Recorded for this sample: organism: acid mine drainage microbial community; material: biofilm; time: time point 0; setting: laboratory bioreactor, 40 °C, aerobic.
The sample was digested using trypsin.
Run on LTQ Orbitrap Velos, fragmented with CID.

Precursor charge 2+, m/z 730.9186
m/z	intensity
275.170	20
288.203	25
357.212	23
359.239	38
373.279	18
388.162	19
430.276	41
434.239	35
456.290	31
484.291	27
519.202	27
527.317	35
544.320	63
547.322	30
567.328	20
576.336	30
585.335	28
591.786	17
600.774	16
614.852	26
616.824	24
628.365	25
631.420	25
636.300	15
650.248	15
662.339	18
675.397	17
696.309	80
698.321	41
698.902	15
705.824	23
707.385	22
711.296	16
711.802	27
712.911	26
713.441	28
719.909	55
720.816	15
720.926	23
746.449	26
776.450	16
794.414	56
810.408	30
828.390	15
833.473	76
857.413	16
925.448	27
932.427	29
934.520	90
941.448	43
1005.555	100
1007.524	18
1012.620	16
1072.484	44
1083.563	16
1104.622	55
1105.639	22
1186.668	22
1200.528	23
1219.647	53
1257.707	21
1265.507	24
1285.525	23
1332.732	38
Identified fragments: [(275.170, "y3"), (357.212, "b3"), (527.317, "b5"), (576.336, "y6"), (628.365, "b6"), (675.397, "y7"), (776.450, "y8"), (833.473, "y9"), (934.520, "y10"), (1005.555, "y11"), (1104.622, "y12"), (1186.668, "b12"), (1219.647, "y13"), (1257.707, "b13"), (1332.732, "y14")]
Top candidate: KLDVATGTVTTVAGK, probability 99%
PTMs: none
Formula: C63H113N17O22
Calculated mass: 1459.8246 Da
Precursor error: -1.3 ppm
Backbone bonds with an ion: 11 of 14